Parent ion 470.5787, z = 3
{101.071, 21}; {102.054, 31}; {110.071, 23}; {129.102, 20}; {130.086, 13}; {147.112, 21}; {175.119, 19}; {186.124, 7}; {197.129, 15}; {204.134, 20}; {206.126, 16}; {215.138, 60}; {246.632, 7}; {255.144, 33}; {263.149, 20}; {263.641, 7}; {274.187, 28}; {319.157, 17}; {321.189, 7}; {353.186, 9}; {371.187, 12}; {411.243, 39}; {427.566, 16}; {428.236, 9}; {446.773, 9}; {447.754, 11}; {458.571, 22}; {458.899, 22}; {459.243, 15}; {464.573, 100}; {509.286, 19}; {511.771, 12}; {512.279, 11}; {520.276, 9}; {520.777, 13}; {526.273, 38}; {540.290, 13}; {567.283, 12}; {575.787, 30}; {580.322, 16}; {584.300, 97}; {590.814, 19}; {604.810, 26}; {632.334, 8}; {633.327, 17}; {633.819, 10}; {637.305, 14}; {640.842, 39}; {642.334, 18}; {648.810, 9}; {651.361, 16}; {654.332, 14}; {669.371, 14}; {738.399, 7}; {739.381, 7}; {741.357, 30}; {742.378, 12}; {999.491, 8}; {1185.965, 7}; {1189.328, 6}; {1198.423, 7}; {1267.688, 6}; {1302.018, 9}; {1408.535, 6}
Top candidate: ELQRAASQDHVR
Confidence in the match: 99%
Calculated mass: 1408.7171 Da
Error: -2.0 ppm
Share of listed intensity explained: 65%
Source protein: Nitric oxide synthase-interacting protein (NOSIP, Q9Y314)
Location: 101-112
Organism: Homo sapiens
Neutral mass: 1408.714 Da
Order taken from the database: R4-A6
Fragment annotation: [(464.573, "p-H2O+++"), (584.300, "y10++"), (215.138, "a2"), (411.243, "y3"), (640.842, "y11++"), (526.273, "y4"), (255.144, "b4-H2O++"), (102.054, "a1"), (741.357, "y6"), (575.787, "y10-NH3++"), (274.187, "y2"), (110.071, "immonium H"), (101.071, "immonium Q"), (175.119, "y1"), (509.286, "b4-H2O"), (319.157, "y5-NH3++"), (651.361, "b6-H2O"), (206.126, "y3++"), (427.566, "y11+++"), (580.322, "b5-H2O"), (637.305, "y5-NH3"), (669.371, "b6"), (654.332, "y5"), (371.187, "b3"), (520.276, "y9++"), (353.186, "b3-H2O"), (632.334, "y11-NH3++"), (999.491, "b9"), (263.641, "y4++"), (739.381, "b7-NH3"), (738.399, "b7-H2O")]

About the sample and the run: Sample organism: Homo sapiens. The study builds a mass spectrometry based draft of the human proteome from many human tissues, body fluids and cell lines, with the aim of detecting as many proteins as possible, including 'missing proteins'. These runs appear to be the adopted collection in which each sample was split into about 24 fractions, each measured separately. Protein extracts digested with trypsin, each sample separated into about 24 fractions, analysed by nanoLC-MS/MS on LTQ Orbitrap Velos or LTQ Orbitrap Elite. Protein digestion was performed with trypsin. Fragmentation by HCD.